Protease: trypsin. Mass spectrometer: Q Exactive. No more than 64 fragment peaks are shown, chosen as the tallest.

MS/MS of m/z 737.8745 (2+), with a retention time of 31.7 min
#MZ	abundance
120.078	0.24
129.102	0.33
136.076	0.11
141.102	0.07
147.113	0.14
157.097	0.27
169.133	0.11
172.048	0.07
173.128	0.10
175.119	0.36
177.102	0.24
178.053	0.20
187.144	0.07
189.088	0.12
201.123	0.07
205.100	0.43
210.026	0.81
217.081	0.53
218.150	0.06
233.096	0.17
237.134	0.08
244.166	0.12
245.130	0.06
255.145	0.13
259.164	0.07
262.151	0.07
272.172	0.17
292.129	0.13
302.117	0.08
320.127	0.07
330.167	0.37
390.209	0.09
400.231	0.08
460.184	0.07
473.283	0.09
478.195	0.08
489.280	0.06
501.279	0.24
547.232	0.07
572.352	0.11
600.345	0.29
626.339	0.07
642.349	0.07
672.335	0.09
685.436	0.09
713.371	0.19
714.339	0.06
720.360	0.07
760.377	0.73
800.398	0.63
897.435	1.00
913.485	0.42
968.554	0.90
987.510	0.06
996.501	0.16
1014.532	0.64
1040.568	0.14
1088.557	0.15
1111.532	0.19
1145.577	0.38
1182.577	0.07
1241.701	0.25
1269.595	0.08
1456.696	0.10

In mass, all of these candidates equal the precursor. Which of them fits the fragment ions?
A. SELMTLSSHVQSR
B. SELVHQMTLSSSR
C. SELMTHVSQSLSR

Answer: A
A count of matched b and y ions gives 12 for A, 5 for B and 7 for C.

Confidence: confident, 99%
Ion assignments: y1 175.12; a2 189.09; b2 217.08; y2 262.15; b3 330.17; y3 390.21; y4 489.28; y5 626.34; y6 713.37; y7 800.40; y8 913.49; y9 1014.53; y10 1145.58